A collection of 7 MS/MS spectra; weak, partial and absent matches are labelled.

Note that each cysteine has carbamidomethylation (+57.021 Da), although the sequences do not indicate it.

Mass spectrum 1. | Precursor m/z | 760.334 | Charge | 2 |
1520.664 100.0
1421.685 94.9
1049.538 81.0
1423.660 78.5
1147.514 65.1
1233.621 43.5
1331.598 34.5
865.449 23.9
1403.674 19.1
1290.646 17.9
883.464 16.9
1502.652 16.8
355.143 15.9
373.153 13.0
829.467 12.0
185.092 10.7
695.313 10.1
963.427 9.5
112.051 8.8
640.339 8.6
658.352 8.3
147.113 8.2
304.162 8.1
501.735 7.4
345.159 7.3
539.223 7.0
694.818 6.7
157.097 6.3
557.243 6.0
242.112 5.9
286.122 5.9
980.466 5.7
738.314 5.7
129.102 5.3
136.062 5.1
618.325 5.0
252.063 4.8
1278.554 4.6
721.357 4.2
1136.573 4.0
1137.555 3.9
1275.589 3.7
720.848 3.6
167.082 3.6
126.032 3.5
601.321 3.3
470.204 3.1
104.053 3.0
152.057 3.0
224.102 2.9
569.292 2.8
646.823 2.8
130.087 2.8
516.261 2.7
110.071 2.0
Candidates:
- MGPSPSPQGPGS(+79.97)NVK (medium, 70%)
- MGPSPS(+79.97)PQGPGSNVK (very low, 30%)
Localization is not certain.
Neutral mass: 1518.653 Da
Assigned peaks (top candidate): 147.113 y1; 738.314 y7; 963.427 y9; 1147.514 y11; 1331.598 y13; 694.818 y14^2; 286.122 b3; 373.153 b4; 470.204 b5; 557.243 b6; 129.102 y1-H2O; 130.087 y1-NH3; 640.339 y7-H3PO4; 865.449 y9-H3PO4; 1049.538 y11-H3PO4; 1136.573 y12-H3PO4; 1233.621 y13-H3PO4; 1290.646 y14-H3PO4; 355.143 b4-H2O; 539.223 b6-H2O; 1275.589 b14-H3PO4; 345.159 a4; 157.097 internal-PS-CO; 167.082 internal-PS-H2O; 185.092 internal-PS; 224.102 internal-GPS-H2O; 242.112 internal-GPS; 104.053 imm(M); 695.313 y14^2 M+1

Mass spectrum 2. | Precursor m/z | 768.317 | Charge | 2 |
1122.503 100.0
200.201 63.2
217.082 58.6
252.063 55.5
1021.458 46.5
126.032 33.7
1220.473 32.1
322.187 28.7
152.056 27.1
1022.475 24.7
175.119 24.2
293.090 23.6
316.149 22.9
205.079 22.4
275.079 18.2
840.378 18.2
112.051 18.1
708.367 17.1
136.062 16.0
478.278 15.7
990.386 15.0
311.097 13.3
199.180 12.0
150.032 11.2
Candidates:
- TDVTES(+79.97)DTEGVFR (high, 99%)
Theoretical neutral mass: 1534.6188 Da | Neutral mass: 1534.619 Da
Assigned peaks: 175.119 y1; 322.187 y2; 478.278 y4; 708.367 y6; 990.386 y8; 1220.473 y10; 217.082 b2; 316.149 b3; 1021.458 y9-H3PO4; 1122.503 y10-H3PO4

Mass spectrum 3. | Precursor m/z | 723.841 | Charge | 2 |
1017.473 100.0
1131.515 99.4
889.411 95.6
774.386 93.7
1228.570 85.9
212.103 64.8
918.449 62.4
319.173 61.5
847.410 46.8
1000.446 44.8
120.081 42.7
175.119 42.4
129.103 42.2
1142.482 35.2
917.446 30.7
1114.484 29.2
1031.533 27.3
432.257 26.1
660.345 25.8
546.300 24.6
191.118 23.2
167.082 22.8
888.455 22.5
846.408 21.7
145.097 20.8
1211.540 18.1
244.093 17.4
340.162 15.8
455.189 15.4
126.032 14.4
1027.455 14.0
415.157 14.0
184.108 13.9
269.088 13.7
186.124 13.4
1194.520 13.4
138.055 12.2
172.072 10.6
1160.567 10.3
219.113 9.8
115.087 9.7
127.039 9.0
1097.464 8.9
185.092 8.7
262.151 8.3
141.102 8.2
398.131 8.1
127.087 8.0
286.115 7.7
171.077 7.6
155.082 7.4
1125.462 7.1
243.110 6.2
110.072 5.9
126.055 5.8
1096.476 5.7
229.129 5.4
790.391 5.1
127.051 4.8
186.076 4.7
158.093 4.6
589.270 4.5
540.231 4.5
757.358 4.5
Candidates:
- FAPNQDNNNLGSR (high, 99%)
Theoretical neutral mass: 1445.6648 Da | Neutral mass: 1445.667 Da
Assigned peaks: 175.119 y1; 262.151 y2; 319.173 y3; 432.257 y4; 546.300 y5; 660.345 y6; 774.386 y7; 889.411 y8; 1017.473 y9; 1131.515 y10; 1228.570 y11; 219.113 b2; 158.093 y1-NH3; 757.358 y7-NH3; 1000.446 y9-NH3; 1114.484 y10-NH3; 1211.540 y11-NH3; 191.118 a2; 184.108 internal-PN-CO; 212.103 internal-PN; 243.110 internal-NQ; 244.093 internal-QD; 340.162 internal-PNQ; 455.189 internal-PNQD; 120.081 imm(F)

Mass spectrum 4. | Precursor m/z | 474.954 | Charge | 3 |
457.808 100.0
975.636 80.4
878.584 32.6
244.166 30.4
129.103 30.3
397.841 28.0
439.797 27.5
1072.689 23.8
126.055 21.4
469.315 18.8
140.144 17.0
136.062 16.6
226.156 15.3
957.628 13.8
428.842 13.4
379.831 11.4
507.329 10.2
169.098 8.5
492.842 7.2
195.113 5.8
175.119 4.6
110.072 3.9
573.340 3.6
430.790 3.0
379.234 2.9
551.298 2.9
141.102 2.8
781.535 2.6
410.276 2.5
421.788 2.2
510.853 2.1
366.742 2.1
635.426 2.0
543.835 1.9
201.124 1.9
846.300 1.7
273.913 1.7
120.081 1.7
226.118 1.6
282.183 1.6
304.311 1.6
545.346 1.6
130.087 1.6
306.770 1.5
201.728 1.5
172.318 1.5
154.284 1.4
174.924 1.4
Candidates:
- (-17.03)-QAAPPPPALKPKPK (fairly high, 90%)
Theoretical neutral mass: 1421.8395 Da | Neutral mass: 1421.840 Da
Assigned peaks: 244.166 y2; 469.315 y4; 781.535 y7; 878.584 y8; 439.797 y8^2; 975.636 y9; 1072.689 y10; 129.103 y1-H2O; 130.087 y1-NH3; 226.156 y2-H2O; 226.118 a3; 282.183 internal-PAL; 379.234 internal-PPAL; 410.276 internal-PALK; 507.329 internal-PPALK; 573.340 internal-PPPPAL; 635.426 internal-PALKPK

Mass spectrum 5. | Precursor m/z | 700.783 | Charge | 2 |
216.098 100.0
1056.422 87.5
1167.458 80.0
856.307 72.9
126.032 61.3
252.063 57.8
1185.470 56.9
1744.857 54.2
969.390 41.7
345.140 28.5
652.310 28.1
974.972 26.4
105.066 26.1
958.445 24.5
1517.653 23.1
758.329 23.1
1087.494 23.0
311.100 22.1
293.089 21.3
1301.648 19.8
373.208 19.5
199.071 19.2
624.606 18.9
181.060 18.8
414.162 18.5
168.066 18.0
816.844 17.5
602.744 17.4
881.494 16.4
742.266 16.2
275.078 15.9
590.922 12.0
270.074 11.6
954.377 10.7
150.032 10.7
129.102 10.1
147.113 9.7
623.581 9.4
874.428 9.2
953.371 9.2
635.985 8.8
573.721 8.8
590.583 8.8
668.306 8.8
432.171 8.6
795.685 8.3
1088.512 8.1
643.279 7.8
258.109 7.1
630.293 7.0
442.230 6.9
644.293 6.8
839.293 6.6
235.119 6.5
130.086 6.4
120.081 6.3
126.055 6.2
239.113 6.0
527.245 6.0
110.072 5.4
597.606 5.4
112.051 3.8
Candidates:
- SQESINSDS(+79.97)PEK (fairly high, 95%)
Theoretical neutral mass: 1399.5504 Da | Neutral mass: 1399.551 Da
Assigned peaks: 147.113 y1; 373.208 y3; 742.266 y6; 856.307 y7; 969.390 y8; 1056.422 y9; 1185.470 y10; 216.098 b2; 345.140 b3; 432.171 b4; 129.102 y1-H2O; 130.086 y1-NH3; 442.230 y4-H3PO4; 644.293 y6-H3PO4; 758.329 y7-H3PO4; 958.445 y9-H3PO4; 1087.494 y10-H3PO4; 1167.458 y10-H2O; 199.071 b2-NH3; 414.162 b4-H2O; 527.245 b5-H2O; 258.109 internal-QE

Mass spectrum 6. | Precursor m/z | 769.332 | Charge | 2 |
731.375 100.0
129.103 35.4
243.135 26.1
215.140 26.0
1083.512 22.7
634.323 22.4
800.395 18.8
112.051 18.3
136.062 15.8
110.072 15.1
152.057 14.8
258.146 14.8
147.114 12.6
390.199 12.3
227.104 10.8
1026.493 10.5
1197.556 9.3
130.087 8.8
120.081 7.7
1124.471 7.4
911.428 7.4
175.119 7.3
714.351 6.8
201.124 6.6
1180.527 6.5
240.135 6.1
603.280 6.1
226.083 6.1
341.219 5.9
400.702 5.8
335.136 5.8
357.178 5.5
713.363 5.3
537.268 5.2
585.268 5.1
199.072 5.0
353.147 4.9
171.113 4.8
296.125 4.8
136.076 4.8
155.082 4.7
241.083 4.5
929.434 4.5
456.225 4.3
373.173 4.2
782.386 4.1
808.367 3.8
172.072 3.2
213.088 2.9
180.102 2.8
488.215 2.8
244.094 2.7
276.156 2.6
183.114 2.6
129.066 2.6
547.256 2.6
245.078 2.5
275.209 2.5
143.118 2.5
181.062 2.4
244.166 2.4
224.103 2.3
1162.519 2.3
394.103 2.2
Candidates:
- IENGPES(+79.97)PPFNEK (high, 99%)
Theoretical neutral mass: 1536.6498 Da | Neutral mass: 1536.649 Da
Assigned peaks: 147.114 y1; 276.156 y2; 390.199 y3; 537.268 y4; 634.323 y5; 731.375 y6; 1124.471 y9; 243.135 b2; 357.178 b3; 129.103 y1-H2O; 130.087 y1-NH3; 258.146 y2-H2O; 373.173 y3-NH3; 713.363 y6-H2O; 714.351 y6-NH3; 800.395 y7-H3PO4; 400.702 y7-H3PO4^2; 929.434 y8-H3PO4; 1026.493 y9-H3PO4; 1083.512 y10-H3PO4; 1197.556 y11-H3PO4; 215.140 a2; 155.082 internal-GP; 172.072 internal-NG; 226.083 internal-EN-H2O; 227.104 internal-PE; 244.094 internal-EN; 394.103 internal-PES(+79.97); 456.225 internal-PPFN; 488.215 internal-PFNE; 585.268 internal-PPFNE; 120.081 imm(F)

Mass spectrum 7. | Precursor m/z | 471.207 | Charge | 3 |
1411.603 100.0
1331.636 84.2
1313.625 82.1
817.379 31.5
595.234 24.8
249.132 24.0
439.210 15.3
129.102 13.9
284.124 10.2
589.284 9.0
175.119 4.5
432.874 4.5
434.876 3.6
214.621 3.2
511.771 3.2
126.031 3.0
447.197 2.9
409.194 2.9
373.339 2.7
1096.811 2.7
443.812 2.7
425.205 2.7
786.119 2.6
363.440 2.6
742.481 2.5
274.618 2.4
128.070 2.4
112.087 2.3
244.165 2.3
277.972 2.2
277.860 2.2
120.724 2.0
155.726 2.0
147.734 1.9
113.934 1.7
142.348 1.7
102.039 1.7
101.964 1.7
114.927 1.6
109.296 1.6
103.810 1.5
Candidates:
- RDRS(+79.97)PMGGHYR (fairly high, 90%)
Theoretical neutral mass: 1410.5976 Da | Neutral mass: 1410.599 Da
Assigned peaks: 175.119 y1; 589.284 y5; 817.379 y7; 409.194 y7^2; 214.621 b3^2; 595.234 b4; 249.132 b4-H3PO4^2; 1411.603 prec; 112.087 imm(R-NH3)

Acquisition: The sample comes from Exaiptasia diaphana. enzyme=trypsin. These are deconvoluted peaks, so an ion of higher charge, the precursor included, can appear at its 1+ m/z.